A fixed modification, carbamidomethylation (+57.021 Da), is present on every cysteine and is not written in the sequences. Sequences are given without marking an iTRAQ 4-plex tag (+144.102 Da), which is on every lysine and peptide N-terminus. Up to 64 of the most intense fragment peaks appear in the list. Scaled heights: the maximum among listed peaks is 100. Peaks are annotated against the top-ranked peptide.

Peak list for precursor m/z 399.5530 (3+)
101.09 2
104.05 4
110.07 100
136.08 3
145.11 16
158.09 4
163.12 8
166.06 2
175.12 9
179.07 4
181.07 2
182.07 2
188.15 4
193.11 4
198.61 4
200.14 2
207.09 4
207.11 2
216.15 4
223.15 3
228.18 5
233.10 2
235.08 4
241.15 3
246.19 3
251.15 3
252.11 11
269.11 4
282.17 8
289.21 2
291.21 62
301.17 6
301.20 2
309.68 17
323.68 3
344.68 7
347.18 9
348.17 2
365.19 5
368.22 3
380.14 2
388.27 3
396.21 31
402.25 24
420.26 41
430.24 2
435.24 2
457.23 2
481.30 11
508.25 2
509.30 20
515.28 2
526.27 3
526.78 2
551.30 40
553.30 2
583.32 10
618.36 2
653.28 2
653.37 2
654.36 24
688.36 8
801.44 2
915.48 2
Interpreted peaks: {"291.21": "y1 +K", "420.26": "y2 +E", "551.30": "y3 +M", "688.36": "y4 +H", "344.68": "y4++", "801.44": "y5 +L", "915.48": "y6 +N", "282.17": "b1 +H", "396.21": "b2 +N", "198.61": "b2++", "509.30": "b3 +L", "323.68": "b4++ +H", "402.25": "y2-H2O", "368.22": "a2", "481.30": "a3", "223.15": "int(LH-CO)", "251.15": "int(LH)", "269.11": "int(HM)", "365.19": "int(NLH)", "104.05": "imm M", "110.07": "imm H", "145.11": "whole tag"}
Call: HNLHMEK
Confidence in the match: very high
Modified residues: only the fixed ones
Theoretical neutral mass: 1195.6375 Da
Bond coverage: 6 of 6
Protein: Tektin-like protein 1 (Tektl1, Q9D4K7)
Position in protein: 425-431
Protein's organism: Mus musculus
Residues whose order the peaks leave open: none

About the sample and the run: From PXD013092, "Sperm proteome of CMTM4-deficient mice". Taxon: Mus musculus. The sample: material: sperm; itraq mix: Cmtm4 knockout and wild type. Digestion enzyme: trypsin. Recorded on Q Exactive.